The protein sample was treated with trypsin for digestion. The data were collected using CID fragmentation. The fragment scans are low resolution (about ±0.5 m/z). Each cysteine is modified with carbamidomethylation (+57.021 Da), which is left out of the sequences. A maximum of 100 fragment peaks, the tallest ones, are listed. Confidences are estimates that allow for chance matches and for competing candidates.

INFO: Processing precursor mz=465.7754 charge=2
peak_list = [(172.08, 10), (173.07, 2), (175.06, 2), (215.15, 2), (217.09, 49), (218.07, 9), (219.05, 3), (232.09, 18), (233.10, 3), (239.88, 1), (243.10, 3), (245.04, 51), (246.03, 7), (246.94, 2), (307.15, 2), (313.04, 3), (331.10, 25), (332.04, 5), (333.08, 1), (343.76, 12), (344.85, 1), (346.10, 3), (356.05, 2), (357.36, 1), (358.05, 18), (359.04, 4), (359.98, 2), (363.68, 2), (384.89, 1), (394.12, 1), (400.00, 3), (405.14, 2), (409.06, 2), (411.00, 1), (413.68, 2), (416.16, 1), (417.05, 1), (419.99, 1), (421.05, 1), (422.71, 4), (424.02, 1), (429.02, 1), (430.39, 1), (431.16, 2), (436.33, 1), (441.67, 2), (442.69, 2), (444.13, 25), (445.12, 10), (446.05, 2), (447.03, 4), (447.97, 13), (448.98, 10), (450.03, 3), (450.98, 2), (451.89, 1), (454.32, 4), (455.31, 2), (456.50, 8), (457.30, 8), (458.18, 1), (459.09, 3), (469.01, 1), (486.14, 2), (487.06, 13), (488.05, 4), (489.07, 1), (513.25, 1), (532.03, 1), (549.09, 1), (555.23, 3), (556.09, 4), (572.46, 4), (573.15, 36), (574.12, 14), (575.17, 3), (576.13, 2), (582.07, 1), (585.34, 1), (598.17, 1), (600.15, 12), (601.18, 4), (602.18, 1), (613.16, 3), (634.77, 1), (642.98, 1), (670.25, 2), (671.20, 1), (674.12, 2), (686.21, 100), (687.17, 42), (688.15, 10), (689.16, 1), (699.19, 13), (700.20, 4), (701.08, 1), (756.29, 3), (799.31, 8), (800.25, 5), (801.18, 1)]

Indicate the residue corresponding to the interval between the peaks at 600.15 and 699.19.
The step is 99.04; valine (V) has residue mass 99.07 and matches it.

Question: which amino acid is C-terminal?
Arginine, symbol R.

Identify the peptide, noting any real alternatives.
MLLELVGR
Estimated probability: 0.99

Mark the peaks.
686.21 [y6] | 245.04 [b2] | 217.09 [a2] | 687.17 [y6 isotope] | 573.15 [y5] | 331.10 [y3] | 444.13 [y4] | 232.09 [y2] | 358.05 [b3] | 574.12 [y5 isotope] | 699.19 [b6] | 487.06 [b4] | 343.76 [y6 2+] | 600.15 [b5] | 445.12 [y4 isotope] | 799.31 [y7] | 800.25 [y7 isotope] | 700.20 [b6 isotope] | 601.18 [b5 isotope] | 359.04 [b3 isotope] | 556.09 [y5-NH3] | 488.05 [b4 isotope] | 313.04 [y3-H2O] | 756.29 [b7] | 459.09 [a4] | 555.23 [y5-H2O] | 175.06 [y1]

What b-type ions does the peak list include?
b2, b3, b4, b5, b6 and b7.

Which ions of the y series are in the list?
y1, y2, y3, y4, y5, y6 and y7.